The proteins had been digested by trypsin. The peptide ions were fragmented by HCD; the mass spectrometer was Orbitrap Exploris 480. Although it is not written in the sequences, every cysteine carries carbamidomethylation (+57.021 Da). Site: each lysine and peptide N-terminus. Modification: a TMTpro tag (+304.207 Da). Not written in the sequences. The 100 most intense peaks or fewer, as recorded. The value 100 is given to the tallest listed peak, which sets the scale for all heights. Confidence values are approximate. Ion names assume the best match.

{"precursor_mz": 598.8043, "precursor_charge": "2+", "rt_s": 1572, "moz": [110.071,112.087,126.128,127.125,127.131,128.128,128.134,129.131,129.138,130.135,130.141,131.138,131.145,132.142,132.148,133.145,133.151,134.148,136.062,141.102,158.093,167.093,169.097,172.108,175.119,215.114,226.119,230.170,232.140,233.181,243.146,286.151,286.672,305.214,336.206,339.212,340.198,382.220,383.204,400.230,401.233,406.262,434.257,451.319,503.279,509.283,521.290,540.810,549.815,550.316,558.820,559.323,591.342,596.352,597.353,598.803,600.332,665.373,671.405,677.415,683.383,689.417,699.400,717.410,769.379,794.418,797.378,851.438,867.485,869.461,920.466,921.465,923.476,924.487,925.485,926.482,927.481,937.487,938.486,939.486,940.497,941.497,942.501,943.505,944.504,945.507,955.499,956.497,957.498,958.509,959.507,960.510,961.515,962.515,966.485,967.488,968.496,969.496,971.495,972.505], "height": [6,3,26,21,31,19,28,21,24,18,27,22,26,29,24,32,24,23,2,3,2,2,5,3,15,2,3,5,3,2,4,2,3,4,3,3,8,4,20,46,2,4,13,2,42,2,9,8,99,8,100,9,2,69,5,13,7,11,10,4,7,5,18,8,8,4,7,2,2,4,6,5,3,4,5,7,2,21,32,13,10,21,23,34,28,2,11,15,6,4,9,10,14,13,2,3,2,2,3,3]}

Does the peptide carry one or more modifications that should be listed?
Yes, the following: phosphorylation on S2.

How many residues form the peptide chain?
Number of residues: 8.

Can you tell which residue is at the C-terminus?
The residue is arginine (R).

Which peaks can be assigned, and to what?
y1: 175.12
y2: 232.14
y4: 400.23
y6: 596.35
b1: 434.26
b4: 797.38
y1-NH3: 158.09
y2-NH3: 215.11
y3-NH3: 286.15
y4-H2O: 382.22
y4-NH3: 383.20
y7-H3PO4: 665.37
b2-H3PO4: 503.28
b4-H3PO4: 699.40
b6-H3PO4: 867.49
a1: 406.26
a4: 769.38
precursor-H3PO4^2: 549.82
precursor^2: 598.80
PA-CO internal: 141.10
PA internal: 169.10
PAG internal: 226.12
immonium R-NH3: 112.09
cleaved tag: 305.21
reporter: 126.13
reporter: 127.13
reporter: 127.13
reporter: 128.13
reporter: 128.13
reporter: 129.13
reporter: 129.14
reporter: 130.14
reporter: 130.14
reporter: 131.14
reporter: 131.15
reporter: 132.14
reporter: 132.15
reporter: 133.15
reporter: 133.15
reporter: 134.15
y4 13C: 401.23
precursor-H3PO4^2 13C: 550.32
y6 13C: 597.35

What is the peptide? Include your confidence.
ES(+79.97)PVPAGR
ID confidence: very high

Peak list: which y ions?
y1, y2, y4 and y6.

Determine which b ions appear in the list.
b1 and b4.

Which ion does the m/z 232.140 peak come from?
m/z 232.140 is due to y2, that is, the last 2 residues (GR), charge 1+.

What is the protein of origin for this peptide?
Phosphatidylserine synthase 2 (PTDSS2, Q9BVG9), residues 15 to 22.